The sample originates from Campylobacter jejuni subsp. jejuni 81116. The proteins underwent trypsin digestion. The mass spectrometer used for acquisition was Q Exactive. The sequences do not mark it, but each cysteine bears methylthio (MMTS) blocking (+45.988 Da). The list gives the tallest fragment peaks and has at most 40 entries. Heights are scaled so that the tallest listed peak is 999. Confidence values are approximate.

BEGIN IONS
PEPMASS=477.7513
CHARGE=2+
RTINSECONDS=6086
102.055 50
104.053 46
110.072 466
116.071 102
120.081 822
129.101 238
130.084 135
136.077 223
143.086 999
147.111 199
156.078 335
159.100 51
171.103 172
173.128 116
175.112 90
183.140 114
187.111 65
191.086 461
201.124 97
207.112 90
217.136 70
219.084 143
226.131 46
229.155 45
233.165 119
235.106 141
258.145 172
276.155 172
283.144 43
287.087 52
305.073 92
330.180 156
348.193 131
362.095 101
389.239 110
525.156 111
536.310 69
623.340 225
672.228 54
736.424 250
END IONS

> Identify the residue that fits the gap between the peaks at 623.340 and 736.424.
The match is leucine or isoleucine (L/I): gap 113.084, residue mass 113.084.

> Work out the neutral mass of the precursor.
Neutral mass = 2 × (m/z − 1.00728) = 953.488 Da.

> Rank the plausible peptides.
1. SMISFLEK: 99%

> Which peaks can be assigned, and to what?
y1 +K at 147.111, y2 +E at 276.155, y3 +L at 389.239, y4 +F at 536.310, y5 +S at 623.340, y6 +I at 736.424, y1-H2O at 129.101, y1-NH3 at 130.084, y2-H2O at 258.145, a2 at 191.086, internal ISF-H2O at 330.180, internal ISF at 348.193, immonium E at 102.055, immonium M at 104.053, immonium F at 120.081

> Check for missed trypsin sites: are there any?
None.

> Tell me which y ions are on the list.
y1, y2, y3, y4, y5 and y6.

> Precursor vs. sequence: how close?
The deviation from the calculated m/z of 477.7519 is -1.2 ppm.

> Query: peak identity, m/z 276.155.
m/z 276.155 is due to y2, that is, the last 2 residues (EK), charge 1+.